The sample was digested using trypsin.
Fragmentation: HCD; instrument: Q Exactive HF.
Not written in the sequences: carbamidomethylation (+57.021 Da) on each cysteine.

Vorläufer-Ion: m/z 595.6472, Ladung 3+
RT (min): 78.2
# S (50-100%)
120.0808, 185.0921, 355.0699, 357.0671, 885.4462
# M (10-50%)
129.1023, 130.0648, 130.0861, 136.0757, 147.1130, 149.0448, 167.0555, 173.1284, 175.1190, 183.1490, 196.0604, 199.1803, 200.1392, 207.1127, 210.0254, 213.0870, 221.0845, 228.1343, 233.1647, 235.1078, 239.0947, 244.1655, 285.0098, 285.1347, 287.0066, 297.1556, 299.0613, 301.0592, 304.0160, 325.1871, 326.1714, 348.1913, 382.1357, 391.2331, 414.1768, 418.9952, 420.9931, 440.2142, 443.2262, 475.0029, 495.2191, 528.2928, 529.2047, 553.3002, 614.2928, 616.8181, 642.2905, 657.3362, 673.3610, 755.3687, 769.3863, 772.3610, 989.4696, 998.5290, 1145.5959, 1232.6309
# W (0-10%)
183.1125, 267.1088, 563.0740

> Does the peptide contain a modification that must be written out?
No modifications to list.

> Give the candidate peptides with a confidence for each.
{"DPLNLSFLLDEHFPK": "almost certain"}

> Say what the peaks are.
147.1130 → y1
244.1655 → y2
391.2331 → y3
528.2928 → y4
657.3362 → y5
772.3610 → y6
885.4462 → y7
443.2262 → y7^2+
998.5290 → y8
1145.5959 → y9
1232.6309 → y10
616.8181 → y10^2+
673.3610 → y11^2+
213.0870 → b2
326.1714 → b3
440.2142 → b4
553.3002 → b5
129.1023 → y1-18
130.0861 → y1-17
769.3863 → b7-18
185.0921 → a2
200.1392 → int(LN-28)
207.1127 → int(SF-28)
228.1343 → int(LN)
235.1078 → int(SF)
267.1088 → int(EH)
285.1347 → int(HF)
325.1871 → int(PLN)
348.1913 → int(LSF)
382.1357 → int(DEH)
414.1768 → int(EHF)
495.2191 → int(LDEH)
529.2047 → int(DEHF)
120.0808 → imm(F)

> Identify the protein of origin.
NACHT, LRR and PYD domains-containing protein 13 (NLRP13, Q86W25), residues 64 to 78.

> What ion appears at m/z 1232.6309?
m/z: 1232.6309 | Ion: y10 | Description: the last 10 residues (SFLLDEHFPK), charge 1+